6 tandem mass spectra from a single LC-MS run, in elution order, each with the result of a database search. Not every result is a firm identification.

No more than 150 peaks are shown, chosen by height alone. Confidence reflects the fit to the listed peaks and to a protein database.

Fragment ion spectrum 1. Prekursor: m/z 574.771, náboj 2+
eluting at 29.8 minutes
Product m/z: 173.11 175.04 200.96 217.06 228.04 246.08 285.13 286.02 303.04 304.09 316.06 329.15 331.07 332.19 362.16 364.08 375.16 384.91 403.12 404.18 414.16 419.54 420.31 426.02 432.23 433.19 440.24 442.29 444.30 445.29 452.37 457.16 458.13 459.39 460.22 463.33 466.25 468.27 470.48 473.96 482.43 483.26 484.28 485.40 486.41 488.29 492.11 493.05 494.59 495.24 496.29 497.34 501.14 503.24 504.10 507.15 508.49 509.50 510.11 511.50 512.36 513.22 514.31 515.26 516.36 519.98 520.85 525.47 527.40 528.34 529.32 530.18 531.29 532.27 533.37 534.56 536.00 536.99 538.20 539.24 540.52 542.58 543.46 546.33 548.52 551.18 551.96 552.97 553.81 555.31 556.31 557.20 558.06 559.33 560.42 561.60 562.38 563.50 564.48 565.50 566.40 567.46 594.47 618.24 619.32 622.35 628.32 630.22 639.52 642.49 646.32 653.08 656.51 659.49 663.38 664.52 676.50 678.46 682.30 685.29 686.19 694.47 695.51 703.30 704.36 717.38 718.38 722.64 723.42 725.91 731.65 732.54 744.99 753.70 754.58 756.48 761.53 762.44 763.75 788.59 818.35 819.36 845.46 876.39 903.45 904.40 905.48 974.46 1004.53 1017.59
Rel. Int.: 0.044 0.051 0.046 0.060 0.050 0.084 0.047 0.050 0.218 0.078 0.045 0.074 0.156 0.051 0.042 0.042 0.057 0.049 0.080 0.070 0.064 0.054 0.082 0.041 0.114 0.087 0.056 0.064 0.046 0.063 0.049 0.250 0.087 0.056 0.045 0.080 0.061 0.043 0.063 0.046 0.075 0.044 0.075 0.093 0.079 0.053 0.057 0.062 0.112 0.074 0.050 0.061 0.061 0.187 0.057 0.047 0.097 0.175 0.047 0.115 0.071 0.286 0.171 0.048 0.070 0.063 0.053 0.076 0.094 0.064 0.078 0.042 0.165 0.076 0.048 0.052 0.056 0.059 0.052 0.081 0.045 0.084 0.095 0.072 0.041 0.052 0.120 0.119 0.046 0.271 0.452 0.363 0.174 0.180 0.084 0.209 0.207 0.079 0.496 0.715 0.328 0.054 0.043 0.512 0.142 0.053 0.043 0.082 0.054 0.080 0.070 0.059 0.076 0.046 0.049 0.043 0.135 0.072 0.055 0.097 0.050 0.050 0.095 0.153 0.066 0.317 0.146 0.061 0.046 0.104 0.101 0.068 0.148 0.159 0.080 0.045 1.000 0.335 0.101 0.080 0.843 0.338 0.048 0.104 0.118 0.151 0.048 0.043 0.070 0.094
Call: C(cam)GITVDQAER 0.99
Peaks accounted for:
y1	175.04
a3	303.04
b3	331.07
y3	375.16
b4-18	414.16
b4	432.23
y4	503.24
y4+i	504.10
b5-18	513.22
b5	531.29
b5+i	532.27
prec-18(2+)	565.50
y5	618.24
y5+i	619.32
b6-18	628.32
b6	646.32
y6	717.38
y6+i	718.38
y7	818.35
y7+i	819.36
b9	974.46

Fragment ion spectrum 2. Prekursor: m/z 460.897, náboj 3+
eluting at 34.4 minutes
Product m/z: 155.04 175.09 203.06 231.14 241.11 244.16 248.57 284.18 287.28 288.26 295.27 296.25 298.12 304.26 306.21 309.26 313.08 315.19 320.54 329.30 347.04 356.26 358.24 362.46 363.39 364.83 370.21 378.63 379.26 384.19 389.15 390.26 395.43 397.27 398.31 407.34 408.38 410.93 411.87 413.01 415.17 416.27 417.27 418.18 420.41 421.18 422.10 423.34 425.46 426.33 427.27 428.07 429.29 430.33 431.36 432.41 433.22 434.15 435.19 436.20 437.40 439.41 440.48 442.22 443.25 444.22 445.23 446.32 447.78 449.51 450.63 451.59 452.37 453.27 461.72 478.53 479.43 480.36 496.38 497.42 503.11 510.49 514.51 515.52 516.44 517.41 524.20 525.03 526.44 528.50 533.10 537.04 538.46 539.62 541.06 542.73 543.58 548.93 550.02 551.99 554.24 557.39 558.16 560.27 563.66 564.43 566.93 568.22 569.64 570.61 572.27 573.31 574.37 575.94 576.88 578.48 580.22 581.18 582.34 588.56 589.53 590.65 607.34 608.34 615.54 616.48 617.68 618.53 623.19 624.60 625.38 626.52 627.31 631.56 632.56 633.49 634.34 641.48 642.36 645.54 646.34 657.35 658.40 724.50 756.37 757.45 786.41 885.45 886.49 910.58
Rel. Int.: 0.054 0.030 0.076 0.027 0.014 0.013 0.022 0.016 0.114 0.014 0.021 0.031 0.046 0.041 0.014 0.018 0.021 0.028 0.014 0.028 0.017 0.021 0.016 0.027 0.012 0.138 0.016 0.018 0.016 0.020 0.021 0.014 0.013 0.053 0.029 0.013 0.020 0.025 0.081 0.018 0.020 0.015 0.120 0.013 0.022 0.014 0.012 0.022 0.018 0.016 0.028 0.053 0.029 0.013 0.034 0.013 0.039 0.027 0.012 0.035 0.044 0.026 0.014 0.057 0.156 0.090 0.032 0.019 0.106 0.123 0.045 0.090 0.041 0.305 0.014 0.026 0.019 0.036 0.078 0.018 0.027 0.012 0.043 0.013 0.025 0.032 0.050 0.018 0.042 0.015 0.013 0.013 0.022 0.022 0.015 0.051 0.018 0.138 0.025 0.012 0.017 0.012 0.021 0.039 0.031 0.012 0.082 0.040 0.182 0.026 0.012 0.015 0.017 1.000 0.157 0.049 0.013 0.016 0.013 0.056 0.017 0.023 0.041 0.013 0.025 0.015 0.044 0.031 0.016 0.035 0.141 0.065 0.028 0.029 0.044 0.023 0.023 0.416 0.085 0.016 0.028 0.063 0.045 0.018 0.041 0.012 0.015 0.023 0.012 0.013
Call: VMCHDAVEVLHK 0.99
Peaks accounted for:
b2	231.14
y3	397.27
b8(2+) or a4	443.25
b4-18	453.27
y4	496.38
y4+i	497.42
y10-18(2+)	566.93
y10(2+)	575.94
y5	625.38
y5+i	626.52
y11(2+)	641.48
b6	657.35
b7	756.37
b7+i	757.45
b8	885.45
b8+i	886.49

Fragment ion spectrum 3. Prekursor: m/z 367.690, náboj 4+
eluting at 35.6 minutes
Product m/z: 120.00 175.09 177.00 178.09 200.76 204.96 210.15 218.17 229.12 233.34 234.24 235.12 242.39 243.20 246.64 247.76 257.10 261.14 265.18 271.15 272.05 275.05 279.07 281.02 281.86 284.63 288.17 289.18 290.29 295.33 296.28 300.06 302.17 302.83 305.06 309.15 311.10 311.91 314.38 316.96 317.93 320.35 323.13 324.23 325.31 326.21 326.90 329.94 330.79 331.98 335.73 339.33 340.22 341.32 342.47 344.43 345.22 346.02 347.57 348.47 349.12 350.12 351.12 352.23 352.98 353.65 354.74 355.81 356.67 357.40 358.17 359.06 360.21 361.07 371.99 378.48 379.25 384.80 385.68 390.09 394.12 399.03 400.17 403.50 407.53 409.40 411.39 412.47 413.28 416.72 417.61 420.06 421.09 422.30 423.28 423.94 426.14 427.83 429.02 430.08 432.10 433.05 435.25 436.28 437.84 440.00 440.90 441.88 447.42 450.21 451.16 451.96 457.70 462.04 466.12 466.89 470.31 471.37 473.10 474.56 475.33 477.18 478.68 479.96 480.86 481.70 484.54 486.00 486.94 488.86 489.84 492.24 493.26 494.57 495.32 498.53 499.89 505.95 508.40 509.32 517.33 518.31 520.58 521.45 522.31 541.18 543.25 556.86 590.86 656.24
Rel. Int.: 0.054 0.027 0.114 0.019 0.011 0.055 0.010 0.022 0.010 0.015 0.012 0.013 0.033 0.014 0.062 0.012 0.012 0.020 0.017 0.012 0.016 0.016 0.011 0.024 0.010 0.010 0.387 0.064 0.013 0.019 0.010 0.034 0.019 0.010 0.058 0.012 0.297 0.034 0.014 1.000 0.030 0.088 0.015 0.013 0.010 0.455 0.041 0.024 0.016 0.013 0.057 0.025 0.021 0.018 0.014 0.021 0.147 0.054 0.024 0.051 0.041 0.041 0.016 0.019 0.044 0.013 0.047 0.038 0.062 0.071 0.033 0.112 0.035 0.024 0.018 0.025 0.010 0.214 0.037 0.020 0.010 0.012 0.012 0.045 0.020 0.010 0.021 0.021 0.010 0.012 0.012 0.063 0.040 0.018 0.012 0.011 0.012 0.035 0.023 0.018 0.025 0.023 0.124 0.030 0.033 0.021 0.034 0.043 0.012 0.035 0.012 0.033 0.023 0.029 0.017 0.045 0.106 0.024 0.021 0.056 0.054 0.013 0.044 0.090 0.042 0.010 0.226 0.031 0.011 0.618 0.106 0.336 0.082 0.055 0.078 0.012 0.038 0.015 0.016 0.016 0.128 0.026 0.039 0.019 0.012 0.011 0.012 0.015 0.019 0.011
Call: C(cam)RQ(-nh3)TGRPHGFLR 0.85
Peaks accounted for:
F immonium	120.00
y1	175.09
y2	288.17
b2	316.96
b8(3+)	326.21
b9(3+)	345.22
y10(3+)	384.80
y3	435.25
y3+i	436.28
y8(2+)	470.31
b8-18(2+)	479.96
b8(2+)	488.86
y4	492.24
y4+i	493.26
b9(2+)	517.33

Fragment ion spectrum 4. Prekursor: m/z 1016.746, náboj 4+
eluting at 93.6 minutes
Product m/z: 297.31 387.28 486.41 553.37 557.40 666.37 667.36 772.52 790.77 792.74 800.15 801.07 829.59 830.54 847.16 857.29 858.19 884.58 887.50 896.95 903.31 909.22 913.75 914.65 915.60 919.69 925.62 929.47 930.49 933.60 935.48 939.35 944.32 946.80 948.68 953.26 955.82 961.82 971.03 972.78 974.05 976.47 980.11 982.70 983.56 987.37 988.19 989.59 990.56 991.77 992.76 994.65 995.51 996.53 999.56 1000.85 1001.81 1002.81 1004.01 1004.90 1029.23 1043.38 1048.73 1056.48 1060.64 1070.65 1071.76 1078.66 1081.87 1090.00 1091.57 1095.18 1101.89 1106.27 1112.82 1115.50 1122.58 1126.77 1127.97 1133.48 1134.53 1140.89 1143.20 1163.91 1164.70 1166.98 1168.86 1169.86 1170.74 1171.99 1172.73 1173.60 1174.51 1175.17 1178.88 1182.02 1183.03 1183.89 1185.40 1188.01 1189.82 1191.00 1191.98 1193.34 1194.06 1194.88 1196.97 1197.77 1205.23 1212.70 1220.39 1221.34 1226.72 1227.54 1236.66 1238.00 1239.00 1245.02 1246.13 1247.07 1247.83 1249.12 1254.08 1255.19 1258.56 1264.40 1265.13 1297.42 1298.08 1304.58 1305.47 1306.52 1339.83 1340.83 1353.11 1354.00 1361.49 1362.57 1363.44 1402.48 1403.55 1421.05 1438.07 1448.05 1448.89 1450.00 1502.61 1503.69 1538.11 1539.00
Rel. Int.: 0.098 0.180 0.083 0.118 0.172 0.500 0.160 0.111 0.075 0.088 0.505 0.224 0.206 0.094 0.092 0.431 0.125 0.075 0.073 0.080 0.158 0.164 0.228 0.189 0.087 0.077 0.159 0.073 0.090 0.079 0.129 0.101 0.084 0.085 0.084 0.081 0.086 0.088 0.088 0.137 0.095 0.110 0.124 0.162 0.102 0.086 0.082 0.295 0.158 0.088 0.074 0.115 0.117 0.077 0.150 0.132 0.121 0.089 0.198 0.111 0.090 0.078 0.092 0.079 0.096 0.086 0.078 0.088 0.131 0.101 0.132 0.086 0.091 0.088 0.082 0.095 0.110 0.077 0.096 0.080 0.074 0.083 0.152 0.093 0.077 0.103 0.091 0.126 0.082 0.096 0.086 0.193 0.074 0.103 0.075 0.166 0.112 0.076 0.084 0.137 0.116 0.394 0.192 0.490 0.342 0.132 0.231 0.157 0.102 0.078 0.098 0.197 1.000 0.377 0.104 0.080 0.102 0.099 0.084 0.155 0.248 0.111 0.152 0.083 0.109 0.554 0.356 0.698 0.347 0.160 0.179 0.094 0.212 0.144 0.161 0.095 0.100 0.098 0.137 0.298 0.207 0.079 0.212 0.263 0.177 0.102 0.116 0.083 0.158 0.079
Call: TEFLFMDRDALPTEEEQFAAYKAVAEAC(cam)GSQAVIVR selected as M+1 0.80; TEFLFMDRDALPTEEEQ(deam)FAAYKAVAEAC(cam)GSQAVIVR 0.15
The extra dalton could be deamidation or an isotope peak.
Peaks accounted for under the best match:
y3	387.28
y4	486.41
y5	557.40
y7	772.52
y22(3+)	800.15
y8	829.59
y8+i	830.54
b7	884.58
y9	989.59
y9+i	990.56
y10	1060.64
y11	1189.82
b32(3+)	1193.34
b10	1226.72
b10+i	1227.54
b35(3+)	1297.42
b11	1339.83
b11+i	1340.83
b24(2+)	1402.48
b25(2+)	1438.07
b26(2+)	1502.61

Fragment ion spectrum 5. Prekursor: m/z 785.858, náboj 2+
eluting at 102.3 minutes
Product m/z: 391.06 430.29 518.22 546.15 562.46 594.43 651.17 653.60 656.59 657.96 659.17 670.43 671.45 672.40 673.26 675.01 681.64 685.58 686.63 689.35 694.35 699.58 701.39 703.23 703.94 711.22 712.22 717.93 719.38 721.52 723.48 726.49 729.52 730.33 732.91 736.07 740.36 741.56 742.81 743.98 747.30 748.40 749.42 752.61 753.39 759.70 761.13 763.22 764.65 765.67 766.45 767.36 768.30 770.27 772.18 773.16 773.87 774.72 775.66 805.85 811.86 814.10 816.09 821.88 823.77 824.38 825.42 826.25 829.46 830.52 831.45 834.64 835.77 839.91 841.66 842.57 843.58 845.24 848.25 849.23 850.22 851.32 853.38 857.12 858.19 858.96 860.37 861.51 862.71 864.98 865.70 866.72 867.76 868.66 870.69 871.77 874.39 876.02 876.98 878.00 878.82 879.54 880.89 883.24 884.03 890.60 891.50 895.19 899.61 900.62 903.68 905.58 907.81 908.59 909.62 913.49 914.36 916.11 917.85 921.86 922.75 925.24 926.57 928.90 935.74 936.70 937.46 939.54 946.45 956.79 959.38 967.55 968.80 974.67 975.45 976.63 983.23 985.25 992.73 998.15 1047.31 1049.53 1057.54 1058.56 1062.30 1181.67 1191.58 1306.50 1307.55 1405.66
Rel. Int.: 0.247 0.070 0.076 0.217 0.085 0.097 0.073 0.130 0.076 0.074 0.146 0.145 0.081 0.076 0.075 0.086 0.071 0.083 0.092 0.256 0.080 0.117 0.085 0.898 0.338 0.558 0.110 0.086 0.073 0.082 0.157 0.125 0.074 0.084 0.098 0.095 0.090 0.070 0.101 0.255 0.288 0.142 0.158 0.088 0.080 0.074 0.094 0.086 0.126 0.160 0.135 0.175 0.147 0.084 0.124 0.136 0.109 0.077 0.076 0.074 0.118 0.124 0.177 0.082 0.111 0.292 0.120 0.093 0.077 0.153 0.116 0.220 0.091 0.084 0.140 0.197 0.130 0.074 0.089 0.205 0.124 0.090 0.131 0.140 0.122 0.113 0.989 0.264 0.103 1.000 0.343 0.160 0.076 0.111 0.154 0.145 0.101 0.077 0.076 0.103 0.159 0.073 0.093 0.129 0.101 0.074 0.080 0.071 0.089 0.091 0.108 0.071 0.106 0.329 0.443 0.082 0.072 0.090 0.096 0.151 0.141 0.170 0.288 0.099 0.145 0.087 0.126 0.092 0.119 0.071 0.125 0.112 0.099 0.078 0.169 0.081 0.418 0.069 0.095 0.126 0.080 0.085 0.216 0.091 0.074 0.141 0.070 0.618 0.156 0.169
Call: SGMNPFLLDSEDVF 0.90
Peaks accounted for:
y6	711.22
y6+i	712.22
a7	719.38
b7	747.30
b7+i	748.40
y7	824.38
y7+i	825.42
b8	860.37
b8+i	861.51
y8	937.46
b9	975.45
b9+i	976.63
b10	1062.30
b11	1191.58
b12	1306.50
b12+i	1307.55
b13	1405.66

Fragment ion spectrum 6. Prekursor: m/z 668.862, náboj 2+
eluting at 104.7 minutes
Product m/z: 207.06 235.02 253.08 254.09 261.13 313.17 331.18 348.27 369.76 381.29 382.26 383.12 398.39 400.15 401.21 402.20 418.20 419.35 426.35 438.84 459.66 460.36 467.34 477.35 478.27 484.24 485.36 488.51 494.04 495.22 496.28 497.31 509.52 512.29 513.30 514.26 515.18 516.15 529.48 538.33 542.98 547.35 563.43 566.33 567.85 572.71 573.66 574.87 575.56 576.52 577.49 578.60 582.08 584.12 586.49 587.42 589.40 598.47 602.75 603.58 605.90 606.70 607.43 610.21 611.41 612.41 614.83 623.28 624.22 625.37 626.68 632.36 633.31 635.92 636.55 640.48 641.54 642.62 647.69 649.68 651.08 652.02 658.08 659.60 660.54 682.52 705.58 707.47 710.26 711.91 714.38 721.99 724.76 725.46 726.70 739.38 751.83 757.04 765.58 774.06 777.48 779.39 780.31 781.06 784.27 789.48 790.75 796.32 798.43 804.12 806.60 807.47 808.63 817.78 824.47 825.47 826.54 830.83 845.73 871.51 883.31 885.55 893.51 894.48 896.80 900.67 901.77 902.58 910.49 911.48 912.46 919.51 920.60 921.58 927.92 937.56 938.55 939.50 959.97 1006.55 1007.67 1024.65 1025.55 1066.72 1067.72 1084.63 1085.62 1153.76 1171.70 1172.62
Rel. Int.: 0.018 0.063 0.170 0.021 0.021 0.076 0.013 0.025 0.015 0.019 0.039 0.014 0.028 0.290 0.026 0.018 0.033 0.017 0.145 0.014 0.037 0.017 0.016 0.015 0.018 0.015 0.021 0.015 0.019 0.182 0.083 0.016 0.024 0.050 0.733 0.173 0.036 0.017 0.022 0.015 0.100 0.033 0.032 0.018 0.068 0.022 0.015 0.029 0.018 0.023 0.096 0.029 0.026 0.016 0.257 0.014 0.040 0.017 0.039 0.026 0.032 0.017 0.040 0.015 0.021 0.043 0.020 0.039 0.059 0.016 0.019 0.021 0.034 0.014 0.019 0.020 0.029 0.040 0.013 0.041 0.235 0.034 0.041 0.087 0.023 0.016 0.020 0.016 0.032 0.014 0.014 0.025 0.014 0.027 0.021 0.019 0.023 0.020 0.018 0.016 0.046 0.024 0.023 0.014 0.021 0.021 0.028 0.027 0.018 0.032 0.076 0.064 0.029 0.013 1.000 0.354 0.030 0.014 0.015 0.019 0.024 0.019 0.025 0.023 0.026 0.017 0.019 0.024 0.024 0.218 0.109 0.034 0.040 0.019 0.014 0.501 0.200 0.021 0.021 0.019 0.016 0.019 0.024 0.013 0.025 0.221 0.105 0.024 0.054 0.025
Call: IAQLSPDVIFSF 0.99
Peaks accounted for:
y2	253.08
b3	313.17
a4	398.39
y3	400.15
y3+i	401.21
b4	426.35
a5	485.36
y4-18 or b5-18	495.22
y4 or b5	513.30
y5	612.41
b7	725.46
y7	824.47
y7+i	825.47
y8-18	893.51
y8	911.48
y8+i	912.46
b9-18	919.51
b9-17	920.60
b9-17+i	921.58
b9	937.56
b9+i	938.55
b10	1084.63
b10+i	1085.62
b11	1171.70
b11+i	1172.62

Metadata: The proteins underwent trypsin digestion. Instrument used: LTQ Orbitrap Elite. Fragmentation used: CID. The fragment scans are low resolution (about ±0.5 m/z).